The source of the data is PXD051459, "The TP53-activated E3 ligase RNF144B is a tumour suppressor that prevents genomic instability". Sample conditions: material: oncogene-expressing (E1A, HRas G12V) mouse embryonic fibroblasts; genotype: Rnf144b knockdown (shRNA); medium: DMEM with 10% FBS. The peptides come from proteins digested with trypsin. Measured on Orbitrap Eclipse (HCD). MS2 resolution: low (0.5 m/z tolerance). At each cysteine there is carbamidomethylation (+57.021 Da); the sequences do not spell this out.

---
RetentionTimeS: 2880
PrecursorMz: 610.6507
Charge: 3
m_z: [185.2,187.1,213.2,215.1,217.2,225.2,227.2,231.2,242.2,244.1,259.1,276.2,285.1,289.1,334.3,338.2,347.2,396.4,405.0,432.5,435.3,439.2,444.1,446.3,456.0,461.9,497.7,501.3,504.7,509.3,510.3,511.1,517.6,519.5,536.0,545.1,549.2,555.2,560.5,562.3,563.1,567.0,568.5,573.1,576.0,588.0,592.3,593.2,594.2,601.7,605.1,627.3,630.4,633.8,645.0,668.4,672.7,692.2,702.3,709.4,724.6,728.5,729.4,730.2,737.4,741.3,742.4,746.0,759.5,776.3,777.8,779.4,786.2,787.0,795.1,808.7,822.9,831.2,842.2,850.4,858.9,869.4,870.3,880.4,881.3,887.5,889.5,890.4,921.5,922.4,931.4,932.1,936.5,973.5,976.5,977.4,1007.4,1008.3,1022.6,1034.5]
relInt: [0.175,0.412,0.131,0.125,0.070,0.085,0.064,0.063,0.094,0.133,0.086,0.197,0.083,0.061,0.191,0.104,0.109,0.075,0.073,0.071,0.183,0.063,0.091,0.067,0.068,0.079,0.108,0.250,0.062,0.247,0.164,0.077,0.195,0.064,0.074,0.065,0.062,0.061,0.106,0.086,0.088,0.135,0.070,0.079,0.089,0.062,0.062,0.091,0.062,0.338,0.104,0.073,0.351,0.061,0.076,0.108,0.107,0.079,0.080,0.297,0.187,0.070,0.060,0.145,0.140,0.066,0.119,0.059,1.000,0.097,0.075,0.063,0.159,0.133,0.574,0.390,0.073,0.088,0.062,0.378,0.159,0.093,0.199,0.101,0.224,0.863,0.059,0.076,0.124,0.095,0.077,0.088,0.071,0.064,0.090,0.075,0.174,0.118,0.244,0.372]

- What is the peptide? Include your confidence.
  LQDEGHQTLVFSQSIK
Assignment confidence: near certain, 99%

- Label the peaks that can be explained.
  - 225.2: b(2)-NH3
- 242.2: b(2)
- 347.2: y(3)
- 562.3: y(5)
- 576.0: y(10)++
- 605.1: parent-H2O+++
- 709.4: y(6)
- 737.4: y(13)++
- 742.4: b(13)++
- 786.2: b(14)++ or y(14)-H2O++
- 795.1: y(14)++
- 808.7: y(7)
- 858.9: y(15)++
- 921.5: y(8)
- 1022.6: b(9) or y(9)

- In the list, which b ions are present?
  b2 and b13.